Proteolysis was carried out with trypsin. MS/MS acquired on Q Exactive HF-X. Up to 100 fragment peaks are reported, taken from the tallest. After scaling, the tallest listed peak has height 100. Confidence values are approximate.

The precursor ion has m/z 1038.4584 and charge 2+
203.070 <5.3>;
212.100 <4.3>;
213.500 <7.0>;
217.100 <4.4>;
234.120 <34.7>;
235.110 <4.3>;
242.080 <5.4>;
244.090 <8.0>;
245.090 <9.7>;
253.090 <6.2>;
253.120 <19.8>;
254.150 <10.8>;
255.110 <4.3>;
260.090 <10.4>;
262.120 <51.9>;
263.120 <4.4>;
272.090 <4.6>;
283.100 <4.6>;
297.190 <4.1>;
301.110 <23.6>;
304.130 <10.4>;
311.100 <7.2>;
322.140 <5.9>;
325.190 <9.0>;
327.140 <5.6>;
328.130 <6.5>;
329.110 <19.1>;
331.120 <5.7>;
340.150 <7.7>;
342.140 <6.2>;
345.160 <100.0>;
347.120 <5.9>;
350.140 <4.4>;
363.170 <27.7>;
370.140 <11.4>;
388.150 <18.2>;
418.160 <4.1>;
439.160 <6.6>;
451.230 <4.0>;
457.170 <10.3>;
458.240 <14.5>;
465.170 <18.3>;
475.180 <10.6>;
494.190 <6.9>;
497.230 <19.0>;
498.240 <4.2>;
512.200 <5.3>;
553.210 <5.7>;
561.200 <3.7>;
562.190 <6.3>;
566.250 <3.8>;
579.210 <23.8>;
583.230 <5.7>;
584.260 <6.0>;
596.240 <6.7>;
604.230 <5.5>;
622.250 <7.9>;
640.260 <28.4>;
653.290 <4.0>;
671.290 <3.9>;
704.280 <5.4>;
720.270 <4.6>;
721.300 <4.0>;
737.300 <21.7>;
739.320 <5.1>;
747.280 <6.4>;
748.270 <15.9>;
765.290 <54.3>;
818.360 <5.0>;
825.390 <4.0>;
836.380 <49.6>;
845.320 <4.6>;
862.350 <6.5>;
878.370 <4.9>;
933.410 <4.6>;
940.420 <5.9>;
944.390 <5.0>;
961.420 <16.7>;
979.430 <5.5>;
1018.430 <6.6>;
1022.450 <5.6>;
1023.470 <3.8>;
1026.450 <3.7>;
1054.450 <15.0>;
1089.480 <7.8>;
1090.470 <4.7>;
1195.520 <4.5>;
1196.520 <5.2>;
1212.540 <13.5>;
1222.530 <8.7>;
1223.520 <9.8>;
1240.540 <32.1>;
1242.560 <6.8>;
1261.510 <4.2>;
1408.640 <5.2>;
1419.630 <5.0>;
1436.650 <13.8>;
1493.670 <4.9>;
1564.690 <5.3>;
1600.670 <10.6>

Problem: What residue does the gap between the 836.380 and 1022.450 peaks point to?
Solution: Difference 186.070, in line with tryptophan (W) (residue mass 186.079).

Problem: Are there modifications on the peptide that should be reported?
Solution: No.

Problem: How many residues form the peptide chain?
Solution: 19 residues in total.

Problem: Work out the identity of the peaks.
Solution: 345.160 b3-H2O+, 262.120 b2+, 836.380 y9+, 234.120 a2+, 1240.540 b10+, 640.260 y7+, 363.170 b3+, 253.120 y2+, 465.170 internal-PDHD, 1054.450 b9+, 458.240 b4-H2O+, 1436.650 b12+, 1212.540 a10+, 254.150 internal-PVG, 1600.670 y15+, 260.090 internal-GDS, 1223.520 b10-NH3+, 245.090 b2-NH3+, 325.190 internal-PVGA, 1222.530 b10-H2O+, 622.250 y7-H2O+, 340.150 y3+, 494.190 y5-H2O+, 347.120 internal-GDSS, 322.140 y3-H2O+, 940.420 b8+, 583.230 y6+, 1022.450 y10+, 512.200 y5+, 1564.690 b14+, 739.320 y8+, 818.360 y9-H2O+, 1419.630 b12-NH3+, 1493.670 b13+, 235.110 y2-H2O+, 825.390 b7+

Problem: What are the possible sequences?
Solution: NFTIPDHDNWPVGAGDSSF (0.99)

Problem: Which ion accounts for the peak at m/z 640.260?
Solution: The m/z 640.260 peak is y7+, meaning the last 7 residues (GAGDSSF), charge 1+.

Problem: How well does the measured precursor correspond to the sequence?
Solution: Error in ppm: +0.1 (calculated m/z 1038.4583).

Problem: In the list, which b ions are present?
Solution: b2, b3, b7, b8, b9, b10, b12, b13 and b14.

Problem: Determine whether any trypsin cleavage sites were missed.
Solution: Missed sites: 0.